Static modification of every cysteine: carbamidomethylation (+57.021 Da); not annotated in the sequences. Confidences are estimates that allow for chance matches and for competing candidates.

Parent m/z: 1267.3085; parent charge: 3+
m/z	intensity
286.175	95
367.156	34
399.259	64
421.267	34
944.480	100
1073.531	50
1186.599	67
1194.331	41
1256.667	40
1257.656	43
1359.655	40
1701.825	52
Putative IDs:
* TALILAEELQMHDADIASAALLHDALEGVQEQEVR, probability 60%
* something else, probability 40%
Peak identities:
286.175: b3
399.259: b4
944.480: y8
1186.599: y10
1359.655: y25++

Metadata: The sample is from Nitrososphaera viennensis EN76. Conditions of this sample: strain: EN76; material: cells; treatment: copper limitation (TETA chelator); time: 13 days; extract: TRIzol protein extract. The digesting enzyme was trypsin. Measured on Q Exactive Plus. Peaks come from MaxQuant's processed lists, in which most multiply charged fragments are given as 1+.